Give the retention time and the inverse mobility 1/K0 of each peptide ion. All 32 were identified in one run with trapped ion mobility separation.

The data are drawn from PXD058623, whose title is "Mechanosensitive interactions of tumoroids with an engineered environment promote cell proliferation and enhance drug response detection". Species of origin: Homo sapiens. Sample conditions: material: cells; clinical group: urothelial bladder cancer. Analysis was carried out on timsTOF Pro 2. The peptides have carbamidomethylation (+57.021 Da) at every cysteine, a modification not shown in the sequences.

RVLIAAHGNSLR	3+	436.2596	10.8	0.765
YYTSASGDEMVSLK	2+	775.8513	23.1	0.999
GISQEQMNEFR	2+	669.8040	19.3	0.935
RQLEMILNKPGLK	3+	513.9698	20.2	0.789
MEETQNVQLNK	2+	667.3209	12.0	0.916
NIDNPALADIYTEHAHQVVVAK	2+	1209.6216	28.3	1.238
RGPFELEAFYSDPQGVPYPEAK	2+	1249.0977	35.0	1.239
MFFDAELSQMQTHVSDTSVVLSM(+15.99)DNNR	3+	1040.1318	37.4	1.198
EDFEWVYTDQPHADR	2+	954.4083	28.9	1.090
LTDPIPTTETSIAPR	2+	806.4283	27.8	1.030
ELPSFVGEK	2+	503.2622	24.4	0.821
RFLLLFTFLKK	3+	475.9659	39.7	0.778
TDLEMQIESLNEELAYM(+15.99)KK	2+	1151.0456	36.3	1.239
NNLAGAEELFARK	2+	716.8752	26.6	1.002
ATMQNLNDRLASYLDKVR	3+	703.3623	32.5	0.909
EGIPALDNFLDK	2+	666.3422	38.1	0.937
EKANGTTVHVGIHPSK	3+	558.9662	8.2	0.821
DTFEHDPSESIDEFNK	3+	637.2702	23.6	0.791
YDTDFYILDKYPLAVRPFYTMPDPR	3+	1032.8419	40.7	1.154
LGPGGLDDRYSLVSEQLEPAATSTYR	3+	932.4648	32.5	0.973
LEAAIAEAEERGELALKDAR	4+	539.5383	31.4	0.864
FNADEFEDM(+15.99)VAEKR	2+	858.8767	25.0	1.064
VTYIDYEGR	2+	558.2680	18.9	0.862
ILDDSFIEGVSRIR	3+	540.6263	34.0	0.784
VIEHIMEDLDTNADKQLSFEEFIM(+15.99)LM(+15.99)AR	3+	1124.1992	40.2	1.103
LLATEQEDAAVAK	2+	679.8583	15.4	0.970
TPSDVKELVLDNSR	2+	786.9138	23.1	1.014
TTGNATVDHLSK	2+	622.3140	8.3	0.906
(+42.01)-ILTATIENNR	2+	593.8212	36.4	0.909
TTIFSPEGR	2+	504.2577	19.5	0.801
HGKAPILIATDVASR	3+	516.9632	19.8	0.786
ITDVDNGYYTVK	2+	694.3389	19.0	0.958